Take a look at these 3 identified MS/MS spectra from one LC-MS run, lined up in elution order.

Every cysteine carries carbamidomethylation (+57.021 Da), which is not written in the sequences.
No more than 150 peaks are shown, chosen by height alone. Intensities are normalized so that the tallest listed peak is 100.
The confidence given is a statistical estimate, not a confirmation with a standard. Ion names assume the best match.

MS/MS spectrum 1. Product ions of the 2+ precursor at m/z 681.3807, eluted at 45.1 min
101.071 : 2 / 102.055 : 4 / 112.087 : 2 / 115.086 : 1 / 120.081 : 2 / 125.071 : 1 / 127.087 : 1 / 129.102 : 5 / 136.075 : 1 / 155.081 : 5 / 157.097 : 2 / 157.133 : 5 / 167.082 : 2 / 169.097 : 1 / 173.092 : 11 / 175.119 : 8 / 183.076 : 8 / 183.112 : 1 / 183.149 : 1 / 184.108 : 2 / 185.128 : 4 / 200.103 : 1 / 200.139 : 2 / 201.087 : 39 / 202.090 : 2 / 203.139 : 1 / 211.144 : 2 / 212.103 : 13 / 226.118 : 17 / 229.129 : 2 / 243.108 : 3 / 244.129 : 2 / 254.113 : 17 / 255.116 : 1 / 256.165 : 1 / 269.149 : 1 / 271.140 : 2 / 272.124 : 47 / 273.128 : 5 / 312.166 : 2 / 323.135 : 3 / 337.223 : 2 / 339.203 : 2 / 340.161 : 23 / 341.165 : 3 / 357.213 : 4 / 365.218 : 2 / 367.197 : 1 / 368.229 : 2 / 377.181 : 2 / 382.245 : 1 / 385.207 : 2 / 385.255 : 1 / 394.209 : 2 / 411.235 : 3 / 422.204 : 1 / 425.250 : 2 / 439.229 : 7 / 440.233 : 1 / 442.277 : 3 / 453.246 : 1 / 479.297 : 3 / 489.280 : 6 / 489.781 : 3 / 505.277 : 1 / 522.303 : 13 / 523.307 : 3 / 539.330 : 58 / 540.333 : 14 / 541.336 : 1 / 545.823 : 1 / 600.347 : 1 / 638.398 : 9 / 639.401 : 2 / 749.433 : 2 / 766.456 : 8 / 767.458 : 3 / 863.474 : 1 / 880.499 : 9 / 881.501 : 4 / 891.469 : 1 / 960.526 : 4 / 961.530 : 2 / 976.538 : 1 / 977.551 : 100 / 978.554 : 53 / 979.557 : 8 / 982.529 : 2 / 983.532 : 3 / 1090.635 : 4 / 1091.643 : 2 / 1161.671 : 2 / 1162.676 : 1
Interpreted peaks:
m/z 175.119: y(1) +R
m/z 385.255: y(3) +PL
m/z 442.277: y(4) +G
m/z 539.330: y(5) +P
m/z 638.398: y(6) +V
m/z 766.456: y(7) +Q
m/z 880.499: y(8) +N
m/z 977.551: y(9) +P
m/z 489.280: y(9)^2+
m/z 1090.635: y(10) +L
m/z 545.823: y(10)^2+
m/z 1161.671: y(11) +A
m/z 201.087: b(2) +EA
m/z 272.124: b(3) +A
m/z 385.207: b(4) +L
m/z 368.229: y(3)-NH3
m/z 425.250: y(4)-NH3
m/z 522.303: y(5)-NH3
m/z 749.433: y(7)-NH3
m/z 863.474: y(8)-NH3
m/z 960.526: y(9)-NH3
m/z 183.076: b(2)-H2O
m/z 254.113: b(3)-H2O
m/z 367.197: b(4)-H2O
m/z 102.055: a(1)
m/z 173.092: a(2)
m/z 244.129: a(3)
m/z 357.213: a(4)
m/z 127.087: PG-CO internal
m/z 155.081: PG internal
m/z 157.133: AL-CO internal
m/z 183.149: LP-CO internal
m/z 184.108: PN-CO internal
m/z 185.128: AL internal
m/z 211.144: LP internal
m/z 212.103: PN internal
m/z 243.108: NQ internal
m/z 256.165: AAL internal
m/z 340.161: PNQ internal
m/z 365.218: PGPL internal
m/z 439.229: PNQV internal
m/z 453.246: LPNQ internal
m/z 101.071: immonium Q
m/z 112.087: immonium R-NH3
m/z 202.090: b(2) isotope
m/z 255.116: b(3)-H2O isotope
m/z 273.128: b(3) isotope
m/z 341.165: PNQ internal isotope
m/z 440.233: PNQV internal isotope
m/z 489.781: y(9)^2+ isotope
m/z 523.307: y(5)-NH3 isotope
m/z 540.333: y(5) isotope
m/z 541.336: y(5) 2nd isotope
m/z 639.401: y(6) isotope
m/z 767.458: y(7) isotope
m/z 881.501: y(8) isotope
m/z 961.530: y(9)-NH3 isotope
m/z 978.554: y(9) isotope
m/z 979.557: y(9) 2nd isotope
m/z 1091.643: y(10) isotope
m/z 1162.676: y(11) isotope
Possible identities:
* EAALPNQVPGPLR	very strong, 99%
Mods: none; Intensity explained: 88%; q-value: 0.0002; Protein match: Glutathione S-transferase (Synpcc7942_0788, Q31Q49); Residues: 121-133; Order not fixed by the main ion series: E1-A2, P11-L12

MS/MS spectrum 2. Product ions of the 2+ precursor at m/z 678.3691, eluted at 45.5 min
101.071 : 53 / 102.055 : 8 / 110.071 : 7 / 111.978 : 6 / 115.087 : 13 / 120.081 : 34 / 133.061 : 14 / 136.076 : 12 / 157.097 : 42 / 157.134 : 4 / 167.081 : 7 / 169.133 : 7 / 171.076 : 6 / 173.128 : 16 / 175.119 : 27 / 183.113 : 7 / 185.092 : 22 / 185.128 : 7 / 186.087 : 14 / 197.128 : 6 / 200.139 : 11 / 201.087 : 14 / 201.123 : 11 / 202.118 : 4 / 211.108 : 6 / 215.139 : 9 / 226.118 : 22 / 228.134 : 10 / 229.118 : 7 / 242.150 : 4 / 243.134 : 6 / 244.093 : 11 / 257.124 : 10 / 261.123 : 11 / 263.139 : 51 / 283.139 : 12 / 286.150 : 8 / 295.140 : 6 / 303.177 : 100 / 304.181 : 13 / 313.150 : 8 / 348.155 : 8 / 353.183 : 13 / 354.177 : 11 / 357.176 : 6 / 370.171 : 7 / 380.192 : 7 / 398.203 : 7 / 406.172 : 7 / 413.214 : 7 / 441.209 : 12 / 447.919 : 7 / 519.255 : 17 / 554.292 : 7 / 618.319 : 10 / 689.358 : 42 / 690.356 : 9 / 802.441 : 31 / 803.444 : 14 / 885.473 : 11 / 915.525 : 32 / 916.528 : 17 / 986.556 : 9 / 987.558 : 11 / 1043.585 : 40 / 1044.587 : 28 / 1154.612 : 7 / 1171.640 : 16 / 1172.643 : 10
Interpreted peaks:
m/z 175.119: y(1) +R
m/z 303.177: y(2) +Q
m/z 519.255: y(4) +TD
m/z 618.319: y(5) +V
m/z 689.358: y(6) +A
m/z 802.441: y(7) +L
m/z 915.525: y(8) +L
m/z 986.556: y(9) +A
m/z 1043.585: y(10) +G
m/z 1171.640: y(11) +Q
m/z 185.092: b(2) +SP
m/z 313.150: b(3) +Q
m/z 370.171: b(4) +G
m/z 441.209: b(5) +A
m/z 554.292: b(6) +L
m/z 286.150: y(2)-NH3
m/z 1154.612: y(11)-NH3
m/z 167.081: b(2)-H2O
m/z 295.140: b(3)-H2O
m/z 157.097: a(2)
m/z 413.214: a(5)
m/z 157.134: AL-CO internal
m/z 173.128: VT-CO internal
m/z 183.113: VT-H2O internal
m/z 185.128: AL internal
m/z 186.087: QG internal
m/z 201.123: VT internal
m/z 226.118: PQ internal
m/z 242.150: GAL internal
m/z 244.093: DQ internal
m/z 257.124: QGA internal
m/z 283.139: PQG internal
m/z 354.177: PQGA internal
m/z 101.071: immonium Q
m/z 304.181: y(2) isotope
m/z 690.356: y(6) isotope
m/z 803.444: y(7) isotope
m/z 916.528: y(8) isotope
m/z 987.558: y(9) isotope
m/z 1044.587: y(10) isotope
m/z 1172.643: y(11) isotope
Possible identities:
* SPQGALLAVTDQR	very strong, 99%
Mods: none; Intensity explained: 71%; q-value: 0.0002; Order not fixed by the main ion series: S1-P2, T10-D11

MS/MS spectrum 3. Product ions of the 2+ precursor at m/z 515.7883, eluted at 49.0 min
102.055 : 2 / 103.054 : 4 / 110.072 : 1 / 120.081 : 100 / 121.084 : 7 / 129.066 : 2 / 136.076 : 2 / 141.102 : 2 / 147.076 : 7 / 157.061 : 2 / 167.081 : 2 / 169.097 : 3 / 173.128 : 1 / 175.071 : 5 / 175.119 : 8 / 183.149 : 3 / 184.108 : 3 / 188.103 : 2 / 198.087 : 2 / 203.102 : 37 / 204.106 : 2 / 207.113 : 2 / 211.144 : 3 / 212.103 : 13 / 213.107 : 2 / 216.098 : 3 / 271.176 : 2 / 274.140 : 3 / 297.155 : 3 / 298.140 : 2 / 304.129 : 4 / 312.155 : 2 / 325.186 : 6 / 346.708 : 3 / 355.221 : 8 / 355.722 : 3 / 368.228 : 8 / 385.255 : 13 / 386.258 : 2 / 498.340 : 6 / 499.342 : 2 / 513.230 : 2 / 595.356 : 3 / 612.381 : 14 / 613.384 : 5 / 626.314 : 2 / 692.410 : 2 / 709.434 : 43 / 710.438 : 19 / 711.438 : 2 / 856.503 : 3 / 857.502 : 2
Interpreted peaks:
m/z 175.119: y(1) +R
m/z 385.255: y(3) +PL
m/z 498.340: y(4) +L
m/z 612.381: y(5) +N
m/z 709.434: y(6) +P
m/z 355.221: y(6)^2+
m/z 856.503: y(7) +F
m/z 175.071: b(2) +SS
m/z 271.176: y(2)-NH3
m/z 368.228: y(3)-NH3
m/z 595.356: y(5)-NH3
m/z 692.410: y(6)-NH3
m/z 346.708: y(6)-NH3^2+
m/z 157.061: b(2)-H2O
m/z 304.129: b(3)-H2O
m/z 147.076: a(2)
m/z 183.149: LP-CO internal
m/z 184.108: PN-CO internal
m/z 211.144: LP internal
m/z 212.103: PN internal
m/z 325.186: PNL internal
m/z 120.081: immonium F
m/z 121.084: immonium F isotope
m/z 213.107: PN internal isotope
m/z 355.722: y(6)^2+ isotope
m/z 386.258: y(3) isotope
m/z 499.342: y(4) isotope
m/z 613.384: y(5) isotope
m/z 710.438: y(6) isotope
m/z 711.438: y(6) 2nd isotope
m/z 857.502: y(7) isotope
Possible identities:
* SSFPNLPLR	very strong, 99%
Mods: none; Intensity explained: 78%; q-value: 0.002; Protein match: Protein SphX (sphX, P39665); Residues: 156-164; Order not fixed by the main ion series: P7-L8

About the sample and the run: Sample species: Synechococcus elongatus PCC 7942 = FACHB-805. Sample details: strain: PCC 7942; material: isolated thylakoid membranes; genotype: wild type; medium: BG11; treatment: growth light (40 µmol photons m-2 s-1); time: 14 days. The proteins were cleaved with trypsin. Recorded on Q Exactive.